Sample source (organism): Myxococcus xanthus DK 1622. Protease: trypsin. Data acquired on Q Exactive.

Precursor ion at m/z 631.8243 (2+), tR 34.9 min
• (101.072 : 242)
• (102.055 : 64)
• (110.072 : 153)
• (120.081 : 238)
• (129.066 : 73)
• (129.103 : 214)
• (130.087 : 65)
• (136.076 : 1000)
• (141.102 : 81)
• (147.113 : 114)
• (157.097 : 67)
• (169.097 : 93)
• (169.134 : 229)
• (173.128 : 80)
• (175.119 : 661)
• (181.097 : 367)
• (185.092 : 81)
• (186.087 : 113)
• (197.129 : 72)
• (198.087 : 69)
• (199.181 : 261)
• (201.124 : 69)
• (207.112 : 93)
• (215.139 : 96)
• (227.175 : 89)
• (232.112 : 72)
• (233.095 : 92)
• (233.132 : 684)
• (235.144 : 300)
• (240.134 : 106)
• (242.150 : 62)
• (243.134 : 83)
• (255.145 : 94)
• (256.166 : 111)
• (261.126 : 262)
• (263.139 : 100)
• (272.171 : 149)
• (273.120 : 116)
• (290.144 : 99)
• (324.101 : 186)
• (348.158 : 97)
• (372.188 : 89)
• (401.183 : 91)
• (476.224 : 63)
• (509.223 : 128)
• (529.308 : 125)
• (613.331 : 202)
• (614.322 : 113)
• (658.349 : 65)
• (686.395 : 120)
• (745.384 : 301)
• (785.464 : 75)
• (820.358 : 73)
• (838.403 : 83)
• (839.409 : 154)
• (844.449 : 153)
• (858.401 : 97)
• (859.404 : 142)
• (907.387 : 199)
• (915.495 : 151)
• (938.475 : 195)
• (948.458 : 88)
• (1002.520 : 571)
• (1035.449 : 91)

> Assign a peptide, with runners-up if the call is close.
M[Oxidation]ISAVSEASVPR
Reliability: very high, 99%

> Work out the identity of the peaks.
a2+ (233.132), y1+ (175.119), y10+ (1002.520), y7+ (745.384), b2+ (261.126), y8+ (844.449), y9+ (915.495), y2+ (272.171), y5+ (529.308), b3+ (348.158), y2-NH3+ (255.145), b4-H2O+ (401.183), b2-CH4SO+ (197.129), y6+ (658.349), imm. E (102.055)

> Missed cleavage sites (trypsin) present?
No, none.